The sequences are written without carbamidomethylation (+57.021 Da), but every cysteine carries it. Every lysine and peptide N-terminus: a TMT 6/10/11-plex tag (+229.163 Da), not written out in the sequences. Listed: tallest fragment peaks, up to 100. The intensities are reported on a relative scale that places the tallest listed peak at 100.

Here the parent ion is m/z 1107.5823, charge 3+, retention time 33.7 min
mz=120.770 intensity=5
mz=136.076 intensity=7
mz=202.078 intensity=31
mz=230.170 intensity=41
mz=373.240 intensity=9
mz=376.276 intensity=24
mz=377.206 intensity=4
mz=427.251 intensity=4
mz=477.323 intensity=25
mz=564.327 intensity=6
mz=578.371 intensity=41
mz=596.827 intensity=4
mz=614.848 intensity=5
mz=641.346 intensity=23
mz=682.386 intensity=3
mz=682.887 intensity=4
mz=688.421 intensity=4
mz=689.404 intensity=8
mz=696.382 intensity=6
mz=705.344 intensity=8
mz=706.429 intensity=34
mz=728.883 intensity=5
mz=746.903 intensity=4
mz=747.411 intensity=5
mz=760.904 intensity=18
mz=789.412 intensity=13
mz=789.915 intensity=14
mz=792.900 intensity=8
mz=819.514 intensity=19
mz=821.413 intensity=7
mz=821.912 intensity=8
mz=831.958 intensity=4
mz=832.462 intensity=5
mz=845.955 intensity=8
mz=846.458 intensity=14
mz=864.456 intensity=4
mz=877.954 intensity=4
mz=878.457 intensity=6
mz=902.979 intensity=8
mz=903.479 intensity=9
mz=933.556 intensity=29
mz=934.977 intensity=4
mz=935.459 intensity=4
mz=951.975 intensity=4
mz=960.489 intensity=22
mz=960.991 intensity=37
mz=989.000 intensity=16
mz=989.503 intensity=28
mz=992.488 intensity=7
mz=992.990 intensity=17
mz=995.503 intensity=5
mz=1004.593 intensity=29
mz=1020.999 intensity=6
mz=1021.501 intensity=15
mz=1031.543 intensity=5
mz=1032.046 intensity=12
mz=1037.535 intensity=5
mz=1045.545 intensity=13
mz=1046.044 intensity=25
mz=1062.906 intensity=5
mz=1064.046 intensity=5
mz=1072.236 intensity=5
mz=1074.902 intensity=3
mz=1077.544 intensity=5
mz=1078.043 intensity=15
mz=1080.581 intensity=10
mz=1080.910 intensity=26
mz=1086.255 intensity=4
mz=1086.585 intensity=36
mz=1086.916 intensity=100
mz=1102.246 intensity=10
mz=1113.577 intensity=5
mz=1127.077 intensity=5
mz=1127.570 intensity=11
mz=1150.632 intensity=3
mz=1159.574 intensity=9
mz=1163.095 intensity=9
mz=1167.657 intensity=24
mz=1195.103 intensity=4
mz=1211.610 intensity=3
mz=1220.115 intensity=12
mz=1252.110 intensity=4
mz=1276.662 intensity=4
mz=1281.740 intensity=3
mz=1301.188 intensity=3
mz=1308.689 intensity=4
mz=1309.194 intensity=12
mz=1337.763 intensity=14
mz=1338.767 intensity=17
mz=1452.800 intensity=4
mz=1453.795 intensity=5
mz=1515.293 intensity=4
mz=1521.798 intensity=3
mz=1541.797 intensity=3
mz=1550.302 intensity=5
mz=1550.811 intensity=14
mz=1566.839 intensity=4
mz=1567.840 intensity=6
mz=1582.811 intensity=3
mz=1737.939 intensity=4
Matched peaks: 376.28: y1 +K | 477.32: y2 +T | 578.37: y3 +T | 706.43: y4 +Q | 819.51: y5 +L | 933.56: y6 +N | 1004.59: y7 +A | 1167.66: y8 +Y | 1337.76: y10 +GL | 1452.80: y11 +D | 1566.84: y12 +N | 1308.69: y19^2 | 377.21: b1 +M(ox) | 705.34: b4 +NVD | 792.90: b9^2 | 821.41: b10^2 +G | 877.95: b11^2 +L | 934.98: b12^2 +N | 992.49: b13^2 +D | 1021.00: b14^2 +G | 1077.54: b15^2 +L | 688.42: y4-H2O | 689.40: y4-NH3 | 1150.63: y8-NH3 | 427.25: b2-CH4SO | 641.35: b4-CH4SO | 1086.26: prec-CH4SO^3 | 136.08: immonium Y | 230.17: intact tag | 821.91: b10^2 M+1 | 878.46: b11^2 M+1 | 1338.77: y10 M+1 | 1453.80: y11 M+1 | 1567.84: y12 M+1
Likeliest peptide: M(ox)NVDKETYEGLNDGLYANLQTTK (99%)
PTMs: oxidation on M1
Elemental formula: C136[13C]12H237N32[15N]3O48S
Calculated mass: 3319.7215 Da
Mass error: +1.1 ppm
Observed mass: 3319.725 Da

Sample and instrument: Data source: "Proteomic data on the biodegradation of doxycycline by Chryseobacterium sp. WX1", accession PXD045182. Sample species: Chryseobacterium sp. P567. Sample details: strain: WX1; material: cells; time: 24 h; medium: doxycycline degradation medium. Digested with trypsin. Recorded with HCD fragmentation (instrument: Orbitrap Exploris 480).